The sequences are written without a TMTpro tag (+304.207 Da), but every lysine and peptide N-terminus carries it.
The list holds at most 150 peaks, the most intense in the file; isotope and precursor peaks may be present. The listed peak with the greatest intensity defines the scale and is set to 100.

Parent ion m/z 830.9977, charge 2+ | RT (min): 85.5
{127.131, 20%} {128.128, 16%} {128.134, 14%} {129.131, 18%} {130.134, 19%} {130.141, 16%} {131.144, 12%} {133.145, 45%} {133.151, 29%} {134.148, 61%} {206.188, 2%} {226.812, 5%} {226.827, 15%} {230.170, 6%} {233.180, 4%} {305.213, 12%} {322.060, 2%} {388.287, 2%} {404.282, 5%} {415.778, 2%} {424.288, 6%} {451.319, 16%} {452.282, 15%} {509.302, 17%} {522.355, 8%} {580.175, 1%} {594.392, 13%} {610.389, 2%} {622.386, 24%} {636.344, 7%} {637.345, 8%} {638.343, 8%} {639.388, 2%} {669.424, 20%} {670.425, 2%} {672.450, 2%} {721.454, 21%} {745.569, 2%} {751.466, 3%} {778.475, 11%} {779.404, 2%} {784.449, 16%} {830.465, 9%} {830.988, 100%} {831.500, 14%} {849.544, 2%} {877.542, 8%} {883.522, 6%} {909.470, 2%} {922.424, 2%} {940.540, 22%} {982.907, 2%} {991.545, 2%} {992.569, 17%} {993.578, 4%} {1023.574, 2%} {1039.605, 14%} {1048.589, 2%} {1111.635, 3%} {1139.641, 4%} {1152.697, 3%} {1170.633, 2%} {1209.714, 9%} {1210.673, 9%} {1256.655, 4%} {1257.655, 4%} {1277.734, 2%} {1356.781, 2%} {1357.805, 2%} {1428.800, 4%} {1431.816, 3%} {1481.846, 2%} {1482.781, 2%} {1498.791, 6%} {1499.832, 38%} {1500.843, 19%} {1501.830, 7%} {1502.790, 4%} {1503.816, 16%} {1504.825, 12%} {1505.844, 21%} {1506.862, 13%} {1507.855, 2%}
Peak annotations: {"134.148": "reporter", "133.145": "reporter", "133.151": "reporter", "622.386": "b3", "940.540": "y6", "721.454": "b4", "127.131": "reporter", "669.424": "y3", "130.134": "reporter", "129.131": "reporter", "992.569": "b7", "509.302": "b2", "128.128": "reporter", "784.449": "y4", "130.141": "reporter", "451.319": "y1", "452.282": "b1", "1039.605": "y7", "128.134": "reporter", "594.392": "a3", "131.144": "reporter", "305.213": "tag ion", "778.475": "b5", "1209.714": "y9", "1210.673": "b9", "522.355": "y2", "877.542": "b6", "424.288": "a1", "883.522": "y5", "1139.641": "b8", "993.578": "b7 iso1", "1152.697": "y8", "849.544": "a6", "670.425": "y3 iso1"}
Putative peptide: FGIVGVDFAK
Confidence: 99%
Modifications: only the fixed ones
Formula: C67[13C]14H127N13[15N]4O19
Precursor error: -2.2 ppm
Protein match: Putative regulatory protein (Bd2879, Q6MJA2)
Protein positions: 260-269
Precursor neutral mass: 1659.981 Da
Residues whose order the peaks leave open: none

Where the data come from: Origin (species): Bdellovibrio bacteriovorus HD100. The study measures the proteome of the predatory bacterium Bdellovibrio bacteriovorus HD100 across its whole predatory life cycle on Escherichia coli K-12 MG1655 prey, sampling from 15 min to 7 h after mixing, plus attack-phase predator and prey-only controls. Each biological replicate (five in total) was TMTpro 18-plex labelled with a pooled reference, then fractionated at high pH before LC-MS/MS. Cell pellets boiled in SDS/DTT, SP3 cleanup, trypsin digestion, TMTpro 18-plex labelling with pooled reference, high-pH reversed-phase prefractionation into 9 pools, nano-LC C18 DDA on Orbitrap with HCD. Sample conditions: strain: HD100 and K-12 MG1655; material: cell pellet; genotype: wild type; medium: Ca/HEPES buffer. Digestion of the proteins employed trypsin. Instrument: Orbitrap Fusion Lumos.